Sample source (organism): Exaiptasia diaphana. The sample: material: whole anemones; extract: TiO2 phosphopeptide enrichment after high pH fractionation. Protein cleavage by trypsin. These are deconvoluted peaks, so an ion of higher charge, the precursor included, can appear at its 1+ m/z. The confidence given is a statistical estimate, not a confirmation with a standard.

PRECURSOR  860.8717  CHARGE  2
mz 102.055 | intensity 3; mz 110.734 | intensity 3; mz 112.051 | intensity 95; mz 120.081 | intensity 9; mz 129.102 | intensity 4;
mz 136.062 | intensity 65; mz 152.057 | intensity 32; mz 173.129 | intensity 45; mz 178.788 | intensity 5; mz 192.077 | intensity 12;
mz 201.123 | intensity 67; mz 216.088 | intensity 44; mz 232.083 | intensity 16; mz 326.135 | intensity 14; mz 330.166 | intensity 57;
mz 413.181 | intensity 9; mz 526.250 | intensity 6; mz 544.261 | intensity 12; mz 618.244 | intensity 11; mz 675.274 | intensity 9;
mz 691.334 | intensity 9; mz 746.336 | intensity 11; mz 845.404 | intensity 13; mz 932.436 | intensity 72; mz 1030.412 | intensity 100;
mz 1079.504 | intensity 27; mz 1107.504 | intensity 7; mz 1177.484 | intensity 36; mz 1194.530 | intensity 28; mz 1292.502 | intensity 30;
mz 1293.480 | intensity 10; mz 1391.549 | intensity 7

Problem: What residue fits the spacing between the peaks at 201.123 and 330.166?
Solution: It works out to 129.043, which fits glutamate (E) (residue mass 129.043).

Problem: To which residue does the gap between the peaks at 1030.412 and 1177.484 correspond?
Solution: A difference of 147.072 is observed; it matches phenylalanine (F), residue mass 147.068.

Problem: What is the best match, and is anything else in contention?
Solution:
#1 SLEVDFPEEFDKVS[+79.9663] (0.99)

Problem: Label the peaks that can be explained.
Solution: y8 at 1030.412 | y8-H3PO4 at 932.436 | b2 at 201.123 | b3 at 330.166 | a2 at 173.129 | y9 at 1177.484 | y10 at 1292.502 | y10-H3PO4 at 1194.530 | y9-H3PO4 at 1079.504 | b5 at 544.261 | int PEEFD at 618.244 | int PEEFDK at 746.336 | y3 at 413.181 | y5 at 675.274 | b6 at 691.334 | imm(F) at 120.081 | b5-H2O at 526.250 | imm(E) at 102.055

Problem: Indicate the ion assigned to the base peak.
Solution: That's y8 at m/z 1030.412, in other words the last 8 residues (PEEFDKVS), charge 1+.

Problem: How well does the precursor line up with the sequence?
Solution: m/z calculated: 860.8713. Resulting error: +0.5 ppm.

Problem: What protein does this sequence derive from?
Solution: PLAT domain-containing protein (A0A913XSV4), residues 2430 to 2443; it is shared, with other genes numbering 2.

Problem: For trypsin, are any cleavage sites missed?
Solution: 1 skipped, after K12.